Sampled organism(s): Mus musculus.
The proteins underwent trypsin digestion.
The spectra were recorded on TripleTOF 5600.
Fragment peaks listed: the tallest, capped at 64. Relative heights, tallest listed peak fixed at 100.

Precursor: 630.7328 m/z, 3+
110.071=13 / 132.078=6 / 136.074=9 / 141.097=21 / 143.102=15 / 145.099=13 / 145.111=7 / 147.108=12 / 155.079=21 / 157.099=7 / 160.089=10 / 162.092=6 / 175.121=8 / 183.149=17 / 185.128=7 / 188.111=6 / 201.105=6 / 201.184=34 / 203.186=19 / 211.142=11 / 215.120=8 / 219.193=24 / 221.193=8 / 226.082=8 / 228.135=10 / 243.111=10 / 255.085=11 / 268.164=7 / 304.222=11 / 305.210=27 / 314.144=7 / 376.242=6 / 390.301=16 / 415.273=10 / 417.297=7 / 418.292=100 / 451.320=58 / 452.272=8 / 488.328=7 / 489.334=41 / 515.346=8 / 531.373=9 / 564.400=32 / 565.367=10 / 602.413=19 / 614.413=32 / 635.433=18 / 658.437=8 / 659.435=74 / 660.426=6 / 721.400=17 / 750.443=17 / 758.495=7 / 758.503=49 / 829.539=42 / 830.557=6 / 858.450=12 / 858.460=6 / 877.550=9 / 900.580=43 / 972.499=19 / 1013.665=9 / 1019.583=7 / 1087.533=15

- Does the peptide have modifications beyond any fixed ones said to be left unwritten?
  Yes. What should be reported: an iTRAQ 8-plex tag on the N-terminus and an iTRAQ 8-plex tag on K13.

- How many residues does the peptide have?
  It has 13 residues.

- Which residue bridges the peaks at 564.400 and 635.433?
  The gap comes to 71.033. The residue that fits is alanine (A), residue mass 71.037.

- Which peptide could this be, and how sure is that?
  {"[iTRAQ8plex]-IALGVAAINQAIK[iTRAQ8plex]": "almost certain"}

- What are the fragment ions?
  451.320 is y1, 564.400 is y2, 635.433 is y3, 877.550 is y5, 418.292 is b1, 489.334 is b2, 602.413 is b3, 659.435 is b4, 758.503 is b5, 829.539 is b6, 900.580 is b7, 1013.665 is b8, 390.301 is a1, 185.128 is int AL, 228.135 is int IN, 314.144 is int NQA, 305.210 is cleaved tag

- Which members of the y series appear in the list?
  y1, y2, y3 and y5.